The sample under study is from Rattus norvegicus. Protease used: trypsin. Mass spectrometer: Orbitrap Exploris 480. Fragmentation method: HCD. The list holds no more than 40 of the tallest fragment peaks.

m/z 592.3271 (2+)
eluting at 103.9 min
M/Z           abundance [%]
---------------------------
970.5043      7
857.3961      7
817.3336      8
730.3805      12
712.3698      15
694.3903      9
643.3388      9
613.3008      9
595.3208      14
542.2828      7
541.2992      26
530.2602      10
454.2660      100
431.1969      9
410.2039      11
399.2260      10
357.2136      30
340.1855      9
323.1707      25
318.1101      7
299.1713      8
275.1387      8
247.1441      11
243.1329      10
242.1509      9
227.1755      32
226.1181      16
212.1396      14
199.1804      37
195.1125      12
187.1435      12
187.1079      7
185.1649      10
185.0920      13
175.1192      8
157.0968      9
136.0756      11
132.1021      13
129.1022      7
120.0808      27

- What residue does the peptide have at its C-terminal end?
  L/I = leucine or isoleucine.

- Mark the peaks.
  454.2660: y(4), 199.1804: a(2), 227.1755: b(2), 357.2136: y(3), 541.2992: y(5), 323.1707: int PPQ, 226.1181: int PQ, 712.3698: b(7)-H2O, 185.0920: int SP, 132.1021: y(1), 195.1125: int PP, 730.3805: b(7), 410.2039: int SPPQ, 243.1329: y(2)-NH3, 340.1855: y(3)-NH3, 431.1969: int LMDA, 242.1509: y(2)-H2O, 157.0968: int SP-CO, 187.1079: int VS, 318.1101: int MDA

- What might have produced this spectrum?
    ILMDAVSPPQI 0.99

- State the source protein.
  Immunity-related GTPase family M protein (Irgm, Q6AYC2), residues 401 to 411.